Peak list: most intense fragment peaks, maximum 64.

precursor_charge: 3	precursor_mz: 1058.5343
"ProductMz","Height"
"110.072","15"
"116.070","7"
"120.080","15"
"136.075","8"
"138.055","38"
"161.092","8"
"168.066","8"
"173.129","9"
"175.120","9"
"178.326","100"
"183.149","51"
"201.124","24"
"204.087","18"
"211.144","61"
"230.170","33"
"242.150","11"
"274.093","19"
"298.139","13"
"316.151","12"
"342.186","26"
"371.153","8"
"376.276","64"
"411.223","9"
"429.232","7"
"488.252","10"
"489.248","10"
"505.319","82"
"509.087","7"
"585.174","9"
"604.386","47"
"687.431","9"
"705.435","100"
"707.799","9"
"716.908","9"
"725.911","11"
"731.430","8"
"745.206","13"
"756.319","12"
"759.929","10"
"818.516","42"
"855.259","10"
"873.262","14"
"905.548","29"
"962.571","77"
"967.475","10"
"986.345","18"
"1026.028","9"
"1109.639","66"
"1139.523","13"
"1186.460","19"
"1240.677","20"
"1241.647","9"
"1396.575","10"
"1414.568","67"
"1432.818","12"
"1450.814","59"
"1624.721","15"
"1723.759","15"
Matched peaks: 705.435 is y4; 505.319 is y2; 962.571 is y7; 1414.568 is b12; 1109.639 is y8; 376.276 is y1; 211.144 is int. PL; 1450.814 is y11; 183.149 is int. PL-CO; 604.386 is y3; 818.516 is y5; 230.170 is intact tag; 905.548 is y6; 342.186 is int. PLM; 201.124 is a2; 1240.677 is y9; 1723.759 is b15; 120.080 is imm(F); 1624.721 is b14; 110.072 is imm(H); 298.139 is b3-H2O; 1139.523 is b10; 316.151 is b3; 1432.818 is y11-H2O; 756.319 is b13^2; 242.150 is int. LQ; 725.911 is y11^2; 1396.575 is b12-H2O; 967.475 is b8; 411.223 is b4-H2O; 707.799 is b12^2; 687.431 is y4-H2O; 716.908 is y11-H2O^2; 429.232 is b4
ID: DISILQC(+57.02)HGDC(+57.02)DPLVPLMFGSLTVEK(+229.16) [almost certain, 99%]
Theoretical neutral mass: 3172.5810 Da
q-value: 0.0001
Species: Homo sapiens
Neutral mass: 3172.581 Da
Residues the ladder does not order: D1-S3, L5-H8, G9-D10, C11-D12, P16-L17

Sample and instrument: Derived from Homo sapiens. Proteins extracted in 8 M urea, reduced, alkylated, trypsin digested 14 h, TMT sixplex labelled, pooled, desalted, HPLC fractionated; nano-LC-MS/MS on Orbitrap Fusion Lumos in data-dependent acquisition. Sample conditions: material: cultured cells. Enzyme used for proteolysis: trypsin. Spectra were acquired by HCD fragmentation; the instrument was Orbitrap Fusion Lumos.